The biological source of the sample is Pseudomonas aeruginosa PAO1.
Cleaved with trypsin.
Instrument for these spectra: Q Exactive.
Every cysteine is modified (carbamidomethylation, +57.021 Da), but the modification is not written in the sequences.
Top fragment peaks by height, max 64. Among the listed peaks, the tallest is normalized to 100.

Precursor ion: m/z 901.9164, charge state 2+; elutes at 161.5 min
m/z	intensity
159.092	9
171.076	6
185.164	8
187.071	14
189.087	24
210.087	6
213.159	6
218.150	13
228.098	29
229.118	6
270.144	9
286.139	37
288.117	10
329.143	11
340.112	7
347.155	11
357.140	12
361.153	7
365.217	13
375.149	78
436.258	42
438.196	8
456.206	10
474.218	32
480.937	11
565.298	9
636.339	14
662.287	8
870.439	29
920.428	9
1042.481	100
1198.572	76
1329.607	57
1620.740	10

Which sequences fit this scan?
STGEVMGVGDSFAEAFAK
Chance of being right: 0.99
Competing matches: none

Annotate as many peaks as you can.
171.076  b2-H2O
187.071  GE internal
189.087  b2
218.150  y2
228.098  b3-H2O
229.118  EV internal
286.139  GEV internal
288.117  TGE internal
329.143  GVGD internal
347.155  a4
357.140  b4-H2O
365.217  y3
375.149  b4
436.258  y4
456.206  b5-H2O
474.218  b5
565.298  y5
636.339  y6
662.287  b7
870.439  y8
1042.481  y10
1198.572  y12
1329.607  y13

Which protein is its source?
Carbamoyl phosphate synthase large chain (carB, P38100), residues 912 to 929.

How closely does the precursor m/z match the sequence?
-0.6 ppm, based on a calculated m/z of 901.9169.

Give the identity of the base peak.
Assignment for m/z 1042.481: y10, i.e. the last 10 residues (GDSFAEAFAK), charge 1+.